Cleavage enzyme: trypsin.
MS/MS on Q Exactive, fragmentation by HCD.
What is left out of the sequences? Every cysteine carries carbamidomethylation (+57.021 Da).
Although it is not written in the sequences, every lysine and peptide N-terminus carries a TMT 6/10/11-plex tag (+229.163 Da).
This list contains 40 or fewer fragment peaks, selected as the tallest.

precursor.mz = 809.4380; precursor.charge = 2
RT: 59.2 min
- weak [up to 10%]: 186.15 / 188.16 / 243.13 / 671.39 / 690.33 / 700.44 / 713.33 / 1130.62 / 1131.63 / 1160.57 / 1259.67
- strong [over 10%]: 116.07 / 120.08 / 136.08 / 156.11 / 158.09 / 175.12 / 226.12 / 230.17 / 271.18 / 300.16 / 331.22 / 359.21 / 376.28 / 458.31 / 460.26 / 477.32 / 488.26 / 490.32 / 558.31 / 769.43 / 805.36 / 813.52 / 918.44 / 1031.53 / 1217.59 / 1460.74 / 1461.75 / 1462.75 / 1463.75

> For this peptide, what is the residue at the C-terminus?
R = arginine.

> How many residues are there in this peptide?
Number of residues: 11.

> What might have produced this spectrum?
1. EEW[Oxidation]DIIEGLIR	0.90

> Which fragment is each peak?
{"805.36": "b4", "230.17": "tag ion", "175.12": "y1", "458.31": "y4", "918.44": "b5", "813.52": "y7", "359.21": "b1", "488.26": "b2", "331.22": "a1", "1031.53": "b6", "1217.59": "b8", "271.18": "y2-NH3", "300.16": "internal IEG", "460.26": "a2", "158.09": "y1-NH3", "1131.63": "y9 M+1", "1160.57": "b7", "1130.62": "y9", "1259.67": "y10", "700.44": "y6", "690.33": "b3", "243.13": "internal IE"}

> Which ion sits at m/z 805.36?
m/z: 805.36 | Ion: b4 | Description: the first 4 residues (EEWD), charge 1+